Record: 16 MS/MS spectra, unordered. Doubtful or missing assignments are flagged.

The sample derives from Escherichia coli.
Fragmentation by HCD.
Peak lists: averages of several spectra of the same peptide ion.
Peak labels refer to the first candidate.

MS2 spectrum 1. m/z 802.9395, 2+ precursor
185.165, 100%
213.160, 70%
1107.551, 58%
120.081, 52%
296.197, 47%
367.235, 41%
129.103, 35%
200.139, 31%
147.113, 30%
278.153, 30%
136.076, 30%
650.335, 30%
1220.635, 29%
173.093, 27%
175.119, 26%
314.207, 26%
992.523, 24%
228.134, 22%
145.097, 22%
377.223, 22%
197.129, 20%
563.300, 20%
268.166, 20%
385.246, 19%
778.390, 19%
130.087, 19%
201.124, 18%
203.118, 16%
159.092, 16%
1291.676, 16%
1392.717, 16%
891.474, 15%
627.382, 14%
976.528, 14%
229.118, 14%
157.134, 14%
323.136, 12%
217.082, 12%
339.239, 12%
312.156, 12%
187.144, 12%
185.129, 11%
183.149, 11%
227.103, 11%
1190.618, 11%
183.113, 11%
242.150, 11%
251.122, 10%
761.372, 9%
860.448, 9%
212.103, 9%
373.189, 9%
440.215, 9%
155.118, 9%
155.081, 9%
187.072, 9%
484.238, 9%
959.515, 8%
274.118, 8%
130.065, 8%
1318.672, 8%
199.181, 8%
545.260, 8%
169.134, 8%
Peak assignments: y1+ +K 147.113 | y2+ +M 278.153 | y3+ +V 377.223 | y4+ +W 563.300 | y5+ +S 650.335 | y6+ +Q 778.390 | y7+ +L 891.474 | y8+ +T 992.523 | y9+ +D 1107.551 | y10+ +I 1220.635 | y11+ +A 1291.676 | y12+ +T 1392.717 | b2+ +VL 213.160 | b3+ +T 314.207 | b4+ +A 385.246 | y1-H2O+ 129.103 | y1-NH3+ 130.087 | y6-NH3+ 761.372 | b3-H2O+ 296.197 | b4-H2O+ 367.235 | a2+ 185.165 | internal-TA-CO 145.097 | internal-TA-H2O 155.081 | internal-AI-CO 157.134 | internal-TA 173.093 | internal-AI 185.129 | internal-ID-CO 201.124 | internal-DT 217.082 | internal-ID 229.118 | internal-LQ 242.150 | internal-SW 274.118 | internal-SWV 373.189 | W immonium 159.092
Likeliest peptide: VLTAIDTLQSWVMK (very strong, 99%)

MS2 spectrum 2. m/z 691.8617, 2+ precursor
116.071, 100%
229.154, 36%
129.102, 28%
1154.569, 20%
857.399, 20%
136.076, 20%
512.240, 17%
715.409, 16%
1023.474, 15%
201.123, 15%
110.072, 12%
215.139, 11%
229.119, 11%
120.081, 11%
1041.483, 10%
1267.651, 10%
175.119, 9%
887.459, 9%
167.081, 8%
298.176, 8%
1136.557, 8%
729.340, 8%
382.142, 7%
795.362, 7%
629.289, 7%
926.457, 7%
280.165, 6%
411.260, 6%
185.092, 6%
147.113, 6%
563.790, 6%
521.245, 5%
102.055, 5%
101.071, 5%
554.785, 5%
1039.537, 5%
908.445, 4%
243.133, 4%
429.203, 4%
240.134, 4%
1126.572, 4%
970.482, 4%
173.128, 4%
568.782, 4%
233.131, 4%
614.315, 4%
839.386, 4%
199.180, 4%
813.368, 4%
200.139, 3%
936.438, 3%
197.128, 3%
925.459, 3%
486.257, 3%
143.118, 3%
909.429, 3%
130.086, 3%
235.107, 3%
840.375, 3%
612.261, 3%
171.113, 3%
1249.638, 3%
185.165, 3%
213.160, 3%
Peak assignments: y1+ +P 116.071 | y2+ +L 229.154 | b2+ +VE 229.119 | b4+ +KE 486.257 | b6+ +GA 614.315 | b7+ +D 729.340 | b8+ +Q 857.399 | b8++ 429.203 | b10+ +PS 1041.483 | b10++ 521.245 | b11+ +I 1154.569 | b12+ +L 1267.651 | y4-H2O+ 411.260 | b8-H2O+ 839.386 | b8-NH3+ 840.375 | b9-H2O+ 936.438 | b10-H2O+ 1023.474 | b10-H2O++ 512.240 | b11-H2O+ 1136.557 | b11-H2O++ 568.782 | b12-H2O+ 1249.638 | a2+ 201.123 | a11+ 1126.572 | internal-PS-H2O 167.081 | internal-PS 185.092 | internal-PSI-H2O 280.165 | internal-PSI 298.176 | Q immonium 101.071 | E immonium 102.055
Likeliest peptide: VEKEGADQPSILP (very strong, 99%)

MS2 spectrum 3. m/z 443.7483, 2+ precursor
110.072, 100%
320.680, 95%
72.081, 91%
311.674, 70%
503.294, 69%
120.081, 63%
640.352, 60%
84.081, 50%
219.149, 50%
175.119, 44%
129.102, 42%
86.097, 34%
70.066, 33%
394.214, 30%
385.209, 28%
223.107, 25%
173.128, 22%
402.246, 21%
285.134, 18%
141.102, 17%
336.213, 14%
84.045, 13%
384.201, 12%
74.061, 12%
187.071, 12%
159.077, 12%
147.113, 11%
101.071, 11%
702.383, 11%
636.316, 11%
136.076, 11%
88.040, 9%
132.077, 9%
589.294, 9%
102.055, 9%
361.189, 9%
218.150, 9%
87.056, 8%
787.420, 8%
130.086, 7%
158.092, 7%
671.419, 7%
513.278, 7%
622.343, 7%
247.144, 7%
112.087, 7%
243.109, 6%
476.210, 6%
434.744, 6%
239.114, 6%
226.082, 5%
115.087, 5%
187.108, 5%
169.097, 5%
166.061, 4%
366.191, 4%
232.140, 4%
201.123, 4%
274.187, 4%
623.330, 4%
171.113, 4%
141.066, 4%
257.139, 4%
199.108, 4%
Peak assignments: y1+ +R 175.119 | y2+ +V 274.187 | y3+ +Q 402.246 | y4+ +T 503.294 | y5+ +H 640.352 | y5++ 320.680 | y6+ +F 787.420 | y6++ 394.214 | b2+ +VF 247.144 | b3+ +H 384.201 | y1-NH3+ 158.092 | y5-H2O+ 622.343 | y5-NH3+ 623.330 | y5-H2O++ 311.674 | b3-H2O+ 366.191 | a2+ 219.149 | precursor-H2O++ 434.744 | internal-HT 239.114 | internal-FH-CO 257.139 | internal-FH 285.134 | V immonium 72.081 | T immonium 74.061 | Q-NH3 immonium 84.045 | Q immonium 101.071 | H immonium 110.072 | R-NH3 immonium 112.087 | F immonium 120.081
Likeliest peptide: VFHTQVR (very strong, 99%)

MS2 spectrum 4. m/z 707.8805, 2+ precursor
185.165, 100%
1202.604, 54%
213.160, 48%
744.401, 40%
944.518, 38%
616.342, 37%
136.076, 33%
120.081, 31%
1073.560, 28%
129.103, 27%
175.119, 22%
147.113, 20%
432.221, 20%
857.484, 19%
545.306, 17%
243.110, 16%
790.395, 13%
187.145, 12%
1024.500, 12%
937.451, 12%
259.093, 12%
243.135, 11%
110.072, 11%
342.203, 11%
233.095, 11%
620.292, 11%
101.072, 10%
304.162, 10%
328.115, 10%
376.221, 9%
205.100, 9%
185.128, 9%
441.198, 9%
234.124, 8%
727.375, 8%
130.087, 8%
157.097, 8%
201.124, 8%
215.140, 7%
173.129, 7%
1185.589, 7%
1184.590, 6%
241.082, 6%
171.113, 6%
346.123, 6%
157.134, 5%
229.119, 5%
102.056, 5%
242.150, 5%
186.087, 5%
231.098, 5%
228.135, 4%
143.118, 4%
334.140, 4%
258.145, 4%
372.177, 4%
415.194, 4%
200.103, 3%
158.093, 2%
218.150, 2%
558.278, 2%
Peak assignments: y1+ +R 175.119 | y2+ +E 304.162 | y3+ +Q 432.221 | y4+ +L 545.306 | y5+ +A 616.342 | y6+ +Q 744.401 | y7+ +L 857.484 | y8+ +S 944.518 | y9+ +E 1073.560 | y10+ +E 1202.604 | b2+ +VI 213.160 | b3+ +E 342.203 | b5+ +ES 558.278 | y1-NH3+ 158.093 | y3-NH3+ 415.194 | y6-NH3+ 727.375 | y10-H2O+ 1184.590 | a2+ 185.165 | internal-AL-CO 157.134 | internal-SL-CO 173.129 | internal-AL 185.128 | internal-QA 200.103 | internal-SL 201.124 | internal-IE-CO 215.140 | internal-EE-CO 231.098 | internal-EE-H2O 241.082 | internal-LQ 242.150 | internal-IE 243.135 | internal-EE 259.093 | internal-EES-H2O 328.115 | internal-EES 346.123 | internal-IEE 372.177 | Q immonium 101.072 | E immonium 102.056 | y10-H2O+ 13C 1185.589
Likeliest peptide: VIEESLQALQER (very strong, 99%)

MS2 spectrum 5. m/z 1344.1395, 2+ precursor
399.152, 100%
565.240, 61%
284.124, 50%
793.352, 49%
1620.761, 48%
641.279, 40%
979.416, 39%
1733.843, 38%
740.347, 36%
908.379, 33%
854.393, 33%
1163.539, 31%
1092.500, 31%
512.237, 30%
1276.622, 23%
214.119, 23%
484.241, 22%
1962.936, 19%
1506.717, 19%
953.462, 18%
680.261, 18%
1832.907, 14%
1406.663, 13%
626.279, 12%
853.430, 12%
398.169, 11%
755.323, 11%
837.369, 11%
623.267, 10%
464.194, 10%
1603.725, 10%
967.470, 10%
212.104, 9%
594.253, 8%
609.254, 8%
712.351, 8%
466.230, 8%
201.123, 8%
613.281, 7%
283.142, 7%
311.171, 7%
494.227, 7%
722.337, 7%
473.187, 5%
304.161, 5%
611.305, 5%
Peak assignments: y2+ +ER 304.161 | y3+ +C(+57.02) 464.194 | y4+ +T 565.240 | y6+ +LD 793.352 | y7+ +D 908.379 | y8+ +A 979.416 | y9+ +L 1092.500 | y10+ +A 1163.539 | y11+ +L 1276.622 | y13+ +TE 1506.717 | y17+ 1962.936 | b2+ +VN 214.119 | b3+ +P 311.171 | b8+ 854.393 | b9+ +V 953.462 | y14-H2O+ 1603.725 | b6-H2O+ 594.253 | b8-NH3+ 837.369 | internal-NP 212.104 | internal-NPA 283.142 | internal-PAD 284.124 | internal-NPAD 398.169 | internal-PADD 399.152 | internal-DDIE 473.187 | internal-PADDI 512.237 | internal-PADDIE 641.279
Likeliest peptide: VNPADDIEVIN(+0.98)TELALADLDTC(+57.02)ER (strong, 85%) / VN(+0.98)PADDIEVINTELALADLDTC(+57.02)ER (very weak, 10%)

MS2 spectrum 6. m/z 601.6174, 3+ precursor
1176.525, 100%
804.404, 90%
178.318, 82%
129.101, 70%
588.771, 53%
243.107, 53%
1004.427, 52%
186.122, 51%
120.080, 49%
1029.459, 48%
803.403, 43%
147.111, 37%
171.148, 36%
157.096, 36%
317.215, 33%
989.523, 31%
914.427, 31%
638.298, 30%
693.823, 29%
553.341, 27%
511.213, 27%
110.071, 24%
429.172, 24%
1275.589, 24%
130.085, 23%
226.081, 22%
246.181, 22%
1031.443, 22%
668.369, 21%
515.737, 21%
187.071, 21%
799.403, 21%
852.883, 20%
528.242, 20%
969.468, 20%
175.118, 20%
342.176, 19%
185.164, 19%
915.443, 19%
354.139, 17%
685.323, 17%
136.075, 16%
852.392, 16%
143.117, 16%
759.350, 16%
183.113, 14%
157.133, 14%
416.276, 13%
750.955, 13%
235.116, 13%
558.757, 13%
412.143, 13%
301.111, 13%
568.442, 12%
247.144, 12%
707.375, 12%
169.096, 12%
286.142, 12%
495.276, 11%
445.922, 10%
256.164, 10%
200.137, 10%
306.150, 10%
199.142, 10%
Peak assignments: y1+ +K 147.111 | y2+ +V 246.181 | y3+ +A 317.215 | y4+ +V 416.276 | y5+ +H 553.341 | y6+ +D 668.369 | y7+ +M 799.403 | y8+ +D 914.427 | y9+ +D 1029.459 | y10+ +F 1176.525 | y10++ 588.771 | y11+ +V 1275.589 | y11++ 638.298 | y13++ +NQ 759.350 | y15++ +GE 852.392 | b2+ +VG 157.096 | b3+ +E 286.142 | b5+ +NQ 528.242 | b9+ 1004.427 | y1-NH3+ 130.085 | y4-NH3++ 200.137 | y12-NH3++ 693.823 | b5-NH3+ 511.213 | a2+ 129.101 | internal-GE 187.071 | internal-NQ 243.107 | internal-VF 247.144 | internal-GEN 301.111 | internal-NQV 342.176 | internal-GENQ 429.172 | H immonium 110.071 | F immonium 120.080 | y15++ 13C 852.883 | y8+ 13C 915.443
Likeliest peptide: VGENQVFDDMDHVAVK (very strong, 99%)

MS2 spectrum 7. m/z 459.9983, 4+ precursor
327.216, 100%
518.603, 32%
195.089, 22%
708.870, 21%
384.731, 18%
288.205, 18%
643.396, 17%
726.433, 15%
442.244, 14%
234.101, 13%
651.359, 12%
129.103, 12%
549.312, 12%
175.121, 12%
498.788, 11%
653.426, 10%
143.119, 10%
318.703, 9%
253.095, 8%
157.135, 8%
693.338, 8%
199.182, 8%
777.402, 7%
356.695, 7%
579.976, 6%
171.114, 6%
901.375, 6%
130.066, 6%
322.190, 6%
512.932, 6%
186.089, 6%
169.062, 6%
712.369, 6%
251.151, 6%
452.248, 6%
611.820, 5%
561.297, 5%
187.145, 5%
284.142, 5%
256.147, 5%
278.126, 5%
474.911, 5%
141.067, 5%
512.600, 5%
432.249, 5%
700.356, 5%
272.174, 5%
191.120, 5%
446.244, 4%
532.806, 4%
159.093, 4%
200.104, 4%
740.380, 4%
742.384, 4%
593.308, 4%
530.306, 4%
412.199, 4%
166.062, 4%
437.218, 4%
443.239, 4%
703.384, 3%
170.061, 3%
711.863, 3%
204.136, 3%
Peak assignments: y1+ +R 175.121 | y2+ +P 272.174 | y5+ +PKR 653.426 | y5++ 327.216 | y6++ +D 384.731 | y7++ +D 442.244 | y8++ +L 498.788 | y9++ +T 549.312 | y11++ +GF 651.359 | y12++ +D 708.870 | y13++ +H 777.402 | y13+++ 518.603 | y15+++ +AI 579.976 | b2+ +VA 171.114 | b6+ 593.308 | b7+ +F 740.380 | y5-NH3++ 318.703 | y12-NH3++ 700.356 | a2+ 143.119 | internal-IH 251.151 | internal-HD 253.095 | internal-AIH 322.190 | internal-AIHD 437.218
Likeliest peptide: VAIHDGFTLDDPKRPR (very strong, 99%)

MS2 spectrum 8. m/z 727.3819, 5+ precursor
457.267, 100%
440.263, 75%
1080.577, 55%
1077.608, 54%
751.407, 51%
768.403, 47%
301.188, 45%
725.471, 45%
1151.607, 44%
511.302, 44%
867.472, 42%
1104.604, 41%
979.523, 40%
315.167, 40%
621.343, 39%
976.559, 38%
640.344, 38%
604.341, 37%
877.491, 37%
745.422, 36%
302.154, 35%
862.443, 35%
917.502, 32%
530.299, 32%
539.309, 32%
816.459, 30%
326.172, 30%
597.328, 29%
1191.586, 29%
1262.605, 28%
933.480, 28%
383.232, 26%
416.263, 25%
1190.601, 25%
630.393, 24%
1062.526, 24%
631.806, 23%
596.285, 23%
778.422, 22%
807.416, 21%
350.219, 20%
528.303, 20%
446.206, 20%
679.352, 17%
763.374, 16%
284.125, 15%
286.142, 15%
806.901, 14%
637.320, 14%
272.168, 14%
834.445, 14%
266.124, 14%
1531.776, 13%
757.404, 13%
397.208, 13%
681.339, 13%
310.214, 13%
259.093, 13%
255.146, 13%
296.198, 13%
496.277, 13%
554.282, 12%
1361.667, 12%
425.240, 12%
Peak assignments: y2+ +PR 272.168 | y4+ +PA 440.263 | y5+ +A 511.302 | y6+ +E 640.344 | y7+ +Q 768.403 | y8+ +V 867.472 | y10+ +PI 1077.608 | y10++ 539.309 | b6+ 763.374 | b7+ +V 862.443 | b8+ +A 933.480 | b9+ +E 1062.526 | b10++ +E 596.285 | b11+ +A 1262.605 | b11++ 631.806 | b12+ +V 1361.667 | b12++ 681.339 | b14+ +VA 1531.776 | y2-NH3+ 255.146 | y10-H2O++ 530.299 | a7+ 834.445 | internal-PVV 296.198 | internal-PIV 310.214 | internal-QSV 315.167 | internal-PVVE 425.240 | internal-PVVEE 554.282
Likeliest peptide: VRYEQSVAEEAVVAPVVEETVAAEPIVQEAPAPR (strong, 90%)

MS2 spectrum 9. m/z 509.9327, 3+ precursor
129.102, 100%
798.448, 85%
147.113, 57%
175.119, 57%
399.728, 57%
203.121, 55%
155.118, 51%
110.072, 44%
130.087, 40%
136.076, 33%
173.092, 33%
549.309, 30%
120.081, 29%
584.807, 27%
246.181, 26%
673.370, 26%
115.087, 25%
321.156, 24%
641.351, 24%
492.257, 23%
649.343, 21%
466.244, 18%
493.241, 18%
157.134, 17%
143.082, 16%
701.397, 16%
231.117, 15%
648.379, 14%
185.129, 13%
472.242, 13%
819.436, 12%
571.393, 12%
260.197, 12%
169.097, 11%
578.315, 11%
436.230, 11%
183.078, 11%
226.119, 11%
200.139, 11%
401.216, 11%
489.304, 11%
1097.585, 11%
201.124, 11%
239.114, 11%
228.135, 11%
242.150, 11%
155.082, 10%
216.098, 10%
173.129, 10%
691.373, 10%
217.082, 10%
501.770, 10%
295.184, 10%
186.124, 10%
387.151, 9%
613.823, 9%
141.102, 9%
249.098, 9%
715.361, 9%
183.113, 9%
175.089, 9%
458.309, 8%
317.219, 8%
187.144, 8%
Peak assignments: y1+ +R 175.119 | y6+ 701.397 | y7+ +P 798.448 | y7++ 399.728 | y11++ 613.823 | y12++ +A 649.343 | b2+ +VM 231.117 | a2+ 203.121 | internal-AEEG 387.151
Likeliest peptide: VMAEEGLPPKEATR (strong, 90%)

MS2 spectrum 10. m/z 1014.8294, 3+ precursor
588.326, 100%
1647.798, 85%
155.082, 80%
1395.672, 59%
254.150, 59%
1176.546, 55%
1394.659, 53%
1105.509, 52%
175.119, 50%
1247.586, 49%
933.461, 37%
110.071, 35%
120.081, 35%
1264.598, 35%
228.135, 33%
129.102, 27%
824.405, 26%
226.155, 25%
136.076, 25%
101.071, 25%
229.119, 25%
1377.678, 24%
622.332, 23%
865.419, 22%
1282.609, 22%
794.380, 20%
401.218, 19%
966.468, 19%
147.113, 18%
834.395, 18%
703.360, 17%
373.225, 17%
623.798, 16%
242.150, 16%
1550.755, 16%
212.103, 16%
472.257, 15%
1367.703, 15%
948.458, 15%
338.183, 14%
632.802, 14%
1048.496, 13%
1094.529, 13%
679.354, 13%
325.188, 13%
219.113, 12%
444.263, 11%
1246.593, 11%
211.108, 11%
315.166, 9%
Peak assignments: y1+ +R 175.119 | y2+ +Y 338.183 | y4+ +HI 588.326 | y5+ +D 703.360 | y6+ +M 834.395 | y7+ +V 933.461 | y8+ +D 1048.496 | y9+ +G 1105.509 | y10+ +A 1176.546 | y11+ +A 1247.586 | y12+ +F 1394.659 | y14+ +GV 1550.755 | y15+ +P 1647.798 | y15++ 824.405 | b2+ +VQ 228.135 | b3+ +S 315.166 | b6+ +GIH 622.332 | b7+ +G 679.354 | b8+ +N(+0.98) 794.380 | b9+ +A 865.419 | b10+ +T 966.468 | b11+ +Q 1094.529 | b13+ +TS 1282.609 | b2-NH3+ 211.108 | b10-H2O+ 948.458 | b13-H2O+ 1264.598 | b13-H2O++ 632.802 | b14-H2O+ 1377.678 | internal-PG 155.082 | internal-FA 219.113 | internal-PGV 254.150 | internal-PGVF 401.218 | internal-PGVFA 472.257 | Q immonium 101.071 | H immonium 110.071 | F immonium 120.081 | Y immonium 136.076 | y12+ 13C 1395.672
Likeliest peptide: VQSGIHGN(+0.98)ATQTSIPGVFAAGDVMDHIYR (very strong, 99%)

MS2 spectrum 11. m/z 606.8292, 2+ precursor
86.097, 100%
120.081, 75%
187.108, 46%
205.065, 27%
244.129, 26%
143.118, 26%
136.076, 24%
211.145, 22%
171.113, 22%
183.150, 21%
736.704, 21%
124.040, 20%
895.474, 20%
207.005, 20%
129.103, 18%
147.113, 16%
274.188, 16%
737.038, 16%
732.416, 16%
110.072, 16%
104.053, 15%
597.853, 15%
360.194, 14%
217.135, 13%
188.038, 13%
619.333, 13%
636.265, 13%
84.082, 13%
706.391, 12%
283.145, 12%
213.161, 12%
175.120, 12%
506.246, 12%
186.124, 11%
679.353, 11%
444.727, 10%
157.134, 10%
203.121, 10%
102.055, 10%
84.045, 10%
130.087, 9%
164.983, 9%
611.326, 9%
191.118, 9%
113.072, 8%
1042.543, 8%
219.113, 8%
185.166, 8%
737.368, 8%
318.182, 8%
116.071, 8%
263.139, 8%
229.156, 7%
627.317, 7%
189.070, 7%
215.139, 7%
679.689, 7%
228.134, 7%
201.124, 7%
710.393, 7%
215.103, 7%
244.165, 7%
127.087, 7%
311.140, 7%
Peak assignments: y1+ +K 147.113 | y4+ +TEE 506.246 | y5+ +L 619.333 | y6+ +I 732.416 | y7+ +Y 895.474 | y8+ +F 1042.543 | b2+ +VA 171.113 | b3+ +F 318.182 | y1-H2O+ 129.103 | y1-NH3+ 130.087 | a2+ 143.118 | E-H2O immonium 84.045 | K-NH3 immonium 84.082 | L/I immonium 86.097 | E immonium 102.055 | F immonium 120.081 | Y immonium 136.076
Likeliest peptide: VAFYILTEEK (very strong, 99%)

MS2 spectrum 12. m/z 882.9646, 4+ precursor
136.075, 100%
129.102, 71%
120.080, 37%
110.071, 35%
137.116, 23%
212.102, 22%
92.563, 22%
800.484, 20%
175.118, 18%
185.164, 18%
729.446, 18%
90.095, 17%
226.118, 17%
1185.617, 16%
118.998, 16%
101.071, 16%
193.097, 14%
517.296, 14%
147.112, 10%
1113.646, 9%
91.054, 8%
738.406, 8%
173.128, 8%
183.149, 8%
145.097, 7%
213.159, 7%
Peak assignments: y1+ +K 147.112 | y5+ 517.296 | y7+ +VI 729.446 | y8+ +A 800.484 | b2+ +VL 213.159 | b11+ 1113.646 | y1-H2O+ 129.102 | a2+ 185.164 | Y immonium 136.075
Likeliest peptide: VLKAKGMNTAVGDEGGYAPNLGSNAEALAVIAEAVK (weak, 60%)

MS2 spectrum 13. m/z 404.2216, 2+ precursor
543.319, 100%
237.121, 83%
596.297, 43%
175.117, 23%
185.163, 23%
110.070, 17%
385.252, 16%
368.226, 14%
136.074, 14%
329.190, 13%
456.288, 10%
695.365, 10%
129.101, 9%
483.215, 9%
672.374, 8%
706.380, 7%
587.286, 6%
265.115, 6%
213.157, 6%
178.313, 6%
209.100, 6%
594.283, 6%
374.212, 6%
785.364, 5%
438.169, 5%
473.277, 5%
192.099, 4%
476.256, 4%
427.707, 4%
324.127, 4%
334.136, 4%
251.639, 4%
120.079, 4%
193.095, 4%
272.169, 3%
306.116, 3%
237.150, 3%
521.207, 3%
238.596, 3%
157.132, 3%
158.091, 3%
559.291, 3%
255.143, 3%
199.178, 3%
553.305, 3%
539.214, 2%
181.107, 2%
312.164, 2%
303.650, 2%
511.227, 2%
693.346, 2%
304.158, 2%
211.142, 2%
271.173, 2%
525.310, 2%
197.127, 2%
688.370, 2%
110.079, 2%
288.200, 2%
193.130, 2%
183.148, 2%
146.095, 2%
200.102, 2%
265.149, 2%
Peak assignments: y1+ +R 175.117 | y2+ +L 288.200 | y3+ +P 385.252 | y4+ +A 456.288 | y5+ +S 543.319 | y6+ +Y 706.380 | b2+ +TY 265.115 | y1-NH3+ 158.091 | y2-NH3+ 271.173 | y3-NH3+ 368.226 | y5-H2O+ 525.310 | y6-H2O+ 688.370 | b3-H2O+ 334.136 | a2+ 237.121 | internal-PL-CO 183.148 | internal-PL 211.142 | Y immonium 136.074
Likeliest peptide: TYSAPLR (very strong, 99%)

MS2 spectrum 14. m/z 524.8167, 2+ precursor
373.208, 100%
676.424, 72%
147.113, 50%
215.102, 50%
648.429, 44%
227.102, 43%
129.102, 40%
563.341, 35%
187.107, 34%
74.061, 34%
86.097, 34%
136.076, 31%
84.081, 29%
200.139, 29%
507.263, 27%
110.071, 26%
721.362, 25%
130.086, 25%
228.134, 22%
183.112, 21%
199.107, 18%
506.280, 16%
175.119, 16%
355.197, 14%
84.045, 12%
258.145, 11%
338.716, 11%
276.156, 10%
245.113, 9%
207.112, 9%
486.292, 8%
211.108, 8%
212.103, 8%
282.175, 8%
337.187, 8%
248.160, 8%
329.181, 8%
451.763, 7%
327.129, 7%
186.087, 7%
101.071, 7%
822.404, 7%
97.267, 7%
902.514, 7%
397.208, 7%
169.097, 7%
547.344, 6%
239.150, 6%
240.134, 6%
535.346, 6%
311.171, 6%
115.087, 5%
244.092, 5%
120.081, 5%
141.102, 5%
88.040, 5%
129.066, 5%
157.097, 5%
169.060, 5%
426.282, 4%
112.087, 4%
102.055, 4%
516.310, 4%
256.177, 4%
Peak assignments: y1+ +K 147.113 | y2+ +E 276.156 | y3+ +P 373.208 | y4+ +L 486.292 | b2+ +VR 256.177 | b4+ +GL 426.282 | b5+ +H 563.341 | b5++ 282.175 | b6+ +L 676.424 | b6++ 338.716 | b8+ +PE 902.514 | b8++ 451.763 | y1-H2O+ 129.102 | y1-NH3+ 130.086 | y2-H2O+ 258.145 | y3-H2O+ 355.197 | b2-NH3+ 239.150 | a5+ 535.346 | a6+ 648.429 | E-H2O immonium 84.045 | K-NH3 immonium 84.081 | L/I immonium 86.097 | E immonium 102.055 | H immonium 110.071 | R-NH3 immonium 112.087
Likeliest peptide: VRGLHLPEK (very strong, 99%)

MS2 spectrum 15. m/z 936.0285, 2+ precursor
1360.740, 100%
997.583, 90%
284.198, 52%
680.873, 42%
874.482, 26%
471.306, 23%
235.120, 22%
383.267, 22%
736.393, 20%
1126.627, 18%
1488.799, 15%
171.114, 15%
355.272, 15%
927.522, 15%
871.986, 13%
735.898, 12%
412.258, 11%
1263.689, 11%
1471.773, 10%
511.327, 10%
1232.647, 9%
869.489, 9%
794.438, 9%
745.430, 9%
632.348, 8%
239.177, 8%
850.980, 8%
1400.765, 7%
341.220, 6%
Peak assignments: y4+ 471.306 | y10+ 997.583 | y11+ +E 1126.627 | y12+ +H 1263.689 | y12++ 632.348 | y13+ +P 1360.740 | y13++ 680.873 | y14+ +Q 1488.799 | y15++ +V 794.438 | y16++ +L 850.980 | b2+ +VA 171.114 | b3+ +L 284.198 | b4+ +V 383.267 | b5+ +Q 511.327 | b8+ +PHE 874.482 | b14+ 1400.765 | y14-NH3+ 1471.773 | y14-H2O++ 735.898 | y14-NH3++ 736.393 | a4+ 355.272 | precursor-NH3++ 927.522 | internal-PH 235.120 | internal-LVQ 341.220 | internal-ALVQ 412.258
Likeliest peptide: VALVQPHEPGATTVPARK (strong, 90%)

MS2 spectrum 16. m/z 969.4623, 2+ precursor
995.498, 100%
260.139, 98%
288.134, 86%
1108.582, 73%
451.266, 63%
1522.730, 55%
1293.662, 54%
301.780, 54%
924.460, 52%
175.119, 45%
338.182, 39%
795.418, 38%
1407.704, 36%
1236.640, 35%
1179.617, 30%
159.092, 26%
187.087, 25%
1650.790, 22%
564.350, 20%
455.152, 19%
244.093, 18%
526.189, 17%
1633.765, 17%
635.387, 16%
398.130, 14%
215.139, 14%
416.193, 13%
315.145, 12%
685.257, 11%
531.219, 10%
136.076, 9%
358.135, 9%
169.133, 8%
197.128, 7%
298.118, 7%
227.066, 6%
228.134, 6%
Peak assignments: y1+ +R 175.119 | y2+ +Y 338.182 | y3+ +L 451.266 | y4+ +I 564.350 | y5+ +A 635.387 | y6+ +C(+57.02) 795.418 | y7+ +E 924.460 | y8+ +A 995.498 | y9+ +L 1108.582 | y10+ +A 1179.617 | y11+ +G 1236.640 | y12+ +G 1293.662 | y13+ +N 1407.704 | y14+ +D 1522.730 | y15+ +Q 1650.790 | b2+ +TW 288.134 | b3+ +Q 416.193 | b4+ +D 531.219 | y15-NH3+ 1633.765 | b6-NH3+ 685.257 | a2+ 260.139 | internal-QD 244.093 | internal-WQ 315.145 | internal-QDN 358.135 | Y immonium 136.076 | W immonium 159.092
Likeliest peptide: TWQDNGGALAEC(+57.02)AILYR (very strong, 99%)